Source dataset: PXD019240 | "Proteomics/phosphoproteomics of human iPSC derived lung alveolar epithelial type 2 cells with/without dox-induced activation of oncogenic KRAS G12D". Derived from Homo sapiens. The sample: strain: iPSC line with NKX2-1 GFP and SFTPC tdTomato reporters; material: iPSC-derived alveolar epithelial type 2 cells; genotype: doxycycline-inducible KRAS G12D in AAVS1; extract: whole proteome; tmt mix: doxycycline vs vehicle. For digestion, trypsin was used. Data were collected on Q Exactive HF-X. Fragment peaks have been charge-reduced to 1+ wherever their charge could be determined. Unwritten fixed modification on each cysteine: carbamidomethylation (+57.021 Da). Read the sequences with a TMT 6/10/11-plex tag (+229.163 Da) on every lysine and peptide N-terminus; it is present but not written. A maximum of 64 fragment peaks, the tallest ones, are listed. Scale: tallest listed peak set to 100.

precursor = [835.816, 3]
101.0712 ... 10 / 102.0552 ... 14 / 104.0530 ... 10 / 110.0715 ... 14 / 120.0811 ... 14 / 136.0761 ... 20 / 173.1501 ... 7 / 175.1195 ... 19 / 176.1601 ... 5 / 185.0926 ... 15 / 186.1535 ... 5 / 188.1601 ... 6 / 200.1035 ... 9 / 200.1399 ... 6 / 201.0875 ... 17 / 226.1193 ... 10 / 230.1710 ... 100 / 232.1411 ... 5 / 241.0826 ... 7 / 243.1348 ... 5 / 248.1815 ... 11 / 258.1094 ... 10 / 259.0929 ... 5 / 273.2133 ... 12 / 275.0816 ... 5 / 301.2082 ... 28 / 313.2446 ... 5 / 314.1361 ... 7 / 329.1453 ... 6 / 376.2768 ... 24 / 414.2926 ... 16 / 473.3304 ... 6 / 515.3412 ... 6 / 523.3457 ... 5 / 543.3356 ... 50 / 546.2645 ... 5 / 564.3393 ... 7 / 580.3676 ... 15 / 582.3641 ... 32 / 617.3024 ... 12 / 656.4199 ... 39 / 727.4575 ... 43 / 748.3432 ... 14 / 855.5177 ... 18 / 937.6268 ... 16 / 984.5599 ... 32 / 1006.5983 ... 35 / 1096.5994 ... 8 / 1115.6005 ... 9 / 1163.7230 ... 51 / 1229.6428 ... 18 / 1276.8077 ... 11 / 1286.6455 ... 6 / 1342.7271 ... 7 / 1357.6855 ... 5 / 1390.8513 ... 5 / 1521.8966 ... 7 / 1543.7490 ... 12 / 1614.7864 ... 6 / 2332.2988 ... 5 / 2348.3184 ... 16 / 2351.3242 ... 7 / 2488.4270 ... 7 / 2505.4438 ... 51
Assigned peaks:
m/z 230.1710: intact tag
m/z 1163.7230: y6
m/z 2505.4438: prec
m/z 543.3356: b3
m/z 727.4575: b5
m/z 656.4199: b4
m/z 984.5599: b7
m/z 582.3641: y6²⁺
m/z 301.2082: b1
m/z 376.2768: y1
m/z 855.5177: b6
m/z 1229.6428: b9
m/z 937.6268: y4
m/z 414.2926: b2
m/z 580.3676: y3
m/z 102.0552: imm. E
m/z 120.0811: imm. F
m/z 273.2133: a1
m/z 1276.8077: y7
m/z 104.0530: imm. M
m/z 101.0712: imm. Q
m/z 258.1094: int QE
m/z 1115.6005: b8
m/z 200.1035: int AQ
m/z 1521.8966: y9
m/z 1342.7271: b10
m/z 515.3412: a3
m/z 329.1453: int AQE
m/z 523.3457: y2
m/z 243.1348: int LE
m/z 1390.8513: y8
Possible peptides:
- ALEIAQEMNIPEKGFK 99%
Calculated mass: 2504.4281 Da | Share of listed intensity explained: 68% | Backbone bonds with an ion: 14 of 15 | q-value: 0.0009 | Protein: Pogo transposable element with KRAB domain (POGK, Q9P215) | Position in protein: 289-304 | Protein's organism: Homo sapiens | Precursor neutral mass: 2504.426 Da | Residues the ladder does not order: P11-E12